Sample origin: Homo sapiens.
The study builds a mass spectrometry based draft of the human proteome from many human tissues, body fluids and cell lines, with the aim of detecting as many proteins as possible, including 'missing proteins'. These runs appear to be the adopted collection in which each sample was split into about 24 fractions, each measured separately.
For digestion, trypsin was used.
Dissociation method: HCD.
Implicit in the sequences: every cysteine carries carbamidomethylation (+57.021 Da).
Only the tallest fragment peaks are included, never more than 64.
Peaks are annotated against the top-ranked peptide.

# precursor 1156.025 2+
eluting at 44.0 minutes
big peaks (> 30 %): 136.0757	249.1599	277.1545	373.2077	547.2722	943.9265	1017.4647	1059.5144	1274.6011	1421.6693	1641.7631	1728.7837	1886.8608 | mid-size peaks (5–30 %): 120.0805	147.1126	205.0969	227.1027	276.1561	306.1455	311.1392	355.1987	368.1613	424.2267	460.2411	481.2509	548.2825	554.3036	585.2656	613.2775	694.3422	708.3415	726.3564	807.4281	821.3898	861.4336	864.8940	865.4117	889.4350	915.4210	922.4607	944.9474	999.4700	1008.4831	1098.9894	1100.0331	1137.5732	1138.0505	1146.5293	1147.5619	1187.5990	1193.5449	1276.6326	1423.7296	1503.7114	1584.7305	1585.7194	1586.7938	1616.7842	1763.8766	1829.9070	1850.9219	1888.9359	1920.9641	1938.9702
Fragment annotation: 120.0805: F immonium, 136.0757: Y immonium, 147.1126: y1, 205.0969: int. FG, 227.1027: int. PE, 249.1599: a2, 276.1561: y2, 277.1545: b2, 306.1455: int. FGT, 311.1392: int. YF, 355.1987: y3-H2O, 368.1613: int. YFG, 373.2077: y3, 424.2267: b3, 460.2411: y4, 481.2509: b4, 547.2722: y5, 694.3422: y6, 708.3415: b7-H2O, 726.3564: b7, 807.4281: y7, 821.3898: y14(2+), 864.8940: y15(2+), 915.4210: y16(2+), 922.4607: y8, 943.9265: y17(2+), 1017.4647: y18(2+), 1059.5144: y9, 1098.9894: y19(2+), 1146.5293: prec-H2O(2+), 1274.6011: y11, 1421.6693: y12, 1584.7305: y13, 1641.7631: y14, 1728.7837: y15, 1886.8608: y17
Matches:
* LYFGTSGYFSQHDLFSSPEK as its M+1 isotope | 90%
Mods: none | Formula: C108H148N24O33 | Protein: Thyroglobulin (TG, P01266) | Protein's organism: Homo sapiens